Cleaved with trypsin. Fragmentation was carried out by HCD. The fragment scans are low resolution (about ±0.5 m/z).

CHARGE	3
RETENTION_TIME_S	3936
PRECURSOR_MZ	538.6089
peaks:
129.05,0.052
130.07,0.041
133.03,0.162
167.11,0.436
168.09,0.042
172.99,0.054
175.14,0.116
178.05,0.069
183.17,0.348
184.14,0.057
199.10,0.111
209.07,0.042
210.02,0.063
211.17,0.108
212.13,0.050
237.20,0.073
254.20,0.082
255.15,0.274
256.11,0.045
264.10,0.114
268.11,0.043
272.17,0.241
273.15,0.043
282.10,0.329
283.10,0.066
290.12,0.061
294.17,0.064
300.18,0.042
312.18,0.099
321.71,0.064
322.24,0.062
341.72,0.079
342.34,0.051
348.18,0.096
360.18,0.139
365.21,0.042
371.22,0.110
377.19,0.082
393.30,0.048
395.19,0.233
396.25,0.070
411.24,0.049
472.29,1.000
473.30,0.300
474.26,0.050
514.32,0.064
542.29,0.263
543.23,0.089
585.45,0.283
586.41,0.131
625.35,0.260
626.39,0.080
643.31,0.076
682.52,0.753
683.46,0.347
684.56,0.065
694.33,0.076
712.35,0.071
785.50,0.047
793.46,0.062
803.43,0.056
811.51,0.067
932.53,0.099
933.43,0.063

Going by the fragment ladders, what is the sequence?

Given a precursor m/z of 538.6089 and a charge of 3+, the neutral mass equals 1612.805 Da.

From a start of water plus a proton (19.018), the y ions read from the C-terminal end:
y1 175.14: +156.12 = R
y2 272.17: +97.03 = P
y3 371.22: +99.05 = V
y4 472.29: +101.07 = T
y5 585.45: +113.16 = L/I
y6 682.52: +97.07 = P
y7 811.51: +128.99 = E
Gap between the last y ion and the whole peptide (MH+): 802.30 = a gap that this step does not resolve

b-ion series, N-terminus onward, starting at 1.007 (a proton):
b ion 282.10: +281.09 = a gap that this step does not resolve
b ion 395.19: +113.09 = L/I
b ion 542.29: +147.10 = F
b ion 643.31: +101.02 = T
b ion 803.43: +160.12 = C(+57.02)
b ion 932.53: +129.10 = E

From these steps alone: {281.09}LFTC[Carbamidomethyl]EPLTVPR. L is written for L/I.

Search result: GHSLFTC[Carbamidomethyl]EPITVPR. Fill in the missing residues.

GHS accounts for the 281.09 gap (calc. 281.112).
Peptide mass: 1612.803 Da (calculated).

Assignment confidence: confident
Fragment ions:
y4: 472.29
y6: 682.52
a2: 167.11
y6 M+1: 683.46
b3: 282.10
y4 M+1: 473.30
y5: 585.45
y2-NH3: 255.15
b5: 542.29
b6-H2O: 625.35
y2: 272.17
b4: 395.19
y5 M+1: 586.41
y1: 175.14
b3-H2O: 264.10
y3: 371.22
b8: 932.53
b5 M+1: 543.23
b4-H2O: 377.19
y2-H2O or a3: 254.20
b6-H2O M+1: 626.39
y6^2+: 341.72
b6: 643.31
b4 M+1: 396.25
y7: 811.51
b8 M+1: 933.43
y7-H2O: 793.46
b6^2+: 322.24
b7: 803.43